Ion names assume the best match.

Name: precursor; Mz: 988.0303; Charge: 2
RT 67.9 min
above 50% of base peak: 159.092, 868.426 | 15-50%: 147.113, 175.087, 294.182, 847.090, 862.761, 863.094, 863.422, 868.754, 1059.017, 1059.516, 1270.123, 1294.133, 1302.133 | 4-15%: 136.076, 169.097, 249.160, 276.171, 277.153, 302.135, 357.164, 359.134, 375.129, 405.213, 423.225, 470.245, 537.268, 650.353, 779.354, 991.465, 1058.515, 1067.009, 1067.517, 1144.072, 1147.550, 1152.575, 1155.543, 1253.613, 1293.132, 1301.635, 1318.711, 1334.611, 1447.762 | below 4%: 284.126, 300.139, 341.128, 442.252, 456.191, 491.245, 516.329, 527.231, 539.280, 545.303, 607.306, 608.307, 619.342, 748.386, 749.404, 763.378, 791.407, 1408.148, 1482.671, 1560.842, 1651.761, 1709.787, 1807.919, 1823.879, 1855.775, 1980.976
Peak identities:
147.113: y1
491.245: y4
619.342: y5
748.386: y6
1318.711: y11
1447.762: y12
1560.842: y13
302.135: b3
284.126: b3-H2O
Interpretation: VDSLLESLEKIEKEQSK, probability 0.90
PTMs: none
Chemical formula: C85H147N21O32
Calculated mass: 1974.0521 Da
Intensity explained: 6%
Cleavages seen: 8 of 16
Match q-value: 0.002
From protein: Heterogeneous nuclear ribonucleoproteins C1/C2 (Hnrnpc, Q9Z204)
Residues: 208-224
Protein's organism: Mus musculus
Likely also present: DGWPAM[Oxidation]GIHGDKSQQERDWVLNEFK, 3+, precursor 987.13. Ions: y2 294.182, b3 359.134, y3 423.225, b4 456.191, y4 537.268, y5 650.353

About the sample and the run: The biological material was derived from Mus musculus. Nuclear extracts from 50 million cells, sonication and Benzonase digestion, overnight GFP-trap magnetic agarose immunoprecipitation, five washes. Recorded for this sample: material: nuclear extract; extract: GFP-trap immunoprecipitate. Peptides were produced with trypsin as the protease. How were the spectra acquired? On Q Exactive HF-X, using HCD.